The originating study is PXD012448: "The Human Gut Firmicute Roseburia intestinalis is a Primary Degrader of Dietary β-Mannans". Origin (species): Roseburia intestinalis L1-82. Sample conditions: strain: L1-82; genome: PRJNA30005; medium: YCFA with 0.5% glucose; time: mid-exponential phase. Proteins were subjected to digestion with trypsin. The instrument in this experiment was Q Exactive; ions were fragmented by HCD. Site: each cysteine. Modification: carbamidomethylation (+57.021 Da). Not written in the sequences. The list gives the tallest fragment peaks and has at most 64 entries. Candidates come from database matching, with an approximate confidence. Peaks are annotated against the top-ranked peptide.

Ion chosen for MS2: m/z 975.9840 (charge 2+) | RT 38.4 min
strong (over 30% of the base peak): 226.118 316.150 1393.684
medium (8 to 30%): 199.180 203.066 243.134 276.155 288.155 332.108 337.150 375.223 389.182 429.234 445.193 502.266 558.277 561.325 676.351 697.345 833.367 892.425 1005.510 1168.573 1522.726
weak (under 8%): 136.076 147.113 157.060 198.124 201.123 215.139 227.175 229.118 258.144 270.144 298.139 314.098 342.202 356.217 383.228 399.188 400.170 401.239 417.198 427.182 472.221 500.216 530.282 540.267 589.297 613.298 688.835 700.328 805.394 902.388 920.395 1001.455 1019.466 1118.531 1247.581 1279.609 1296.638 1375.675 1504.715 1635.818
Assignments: 147.113 y1 | 276.155 y2 | 375.223 y3 | 561.325 y5 | 676.351 y6 | 805.394 y7 | 892.425 y8 | 1005.510 y9 | 1168.573 y10 | 1296.638 y11 | 1393.684 y12 | 697.345 y12++ | 1522.726 y13 | 1635.818 y14 | 203.066 b2 | 316.150 b3 | 429.234 b4 | 558.277 b5 | 258.144 y2-H2O | 1279.609 y11-NH3 | 1375.675 y12-H2O | 688.835 y12-NH3++ | 1504.715 y13-H2O | 298.139 b3-H2O | 540.267 b5-H2O | 288.155 a3 | 401.239 a4 | 530.282 a5 | 198.124 int(PQ-CO) | 199.180 int(II-CO) | 201.123 int(LS) | 215.139 int(IE-CO) | 226.118 int(PQ) | 227.175 int(II) | 229.118 int(DI) | 243.134 int(IE) | 314.098 int(SED-H2O) | 332.108 int(SED) | 342.202 int(DII) | 356.217 int(IIE) | 389.182 int(PQY) | 445.193 int(LSED) | 502.266 int(PQYL) | 589.297 int(PQYLS) | 136.076 immonium Y
Interpretation: SDIIEPQYLSEDSVVEK (0.99)
Mods: none
Formula: C85H135N19O33
Share of listed intensity explained: 86%
Bonds covered: 14 of 16
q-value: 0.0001
Observed mass: 1949.953 Da
Stretches of unproven order: S1-D2, S13-V14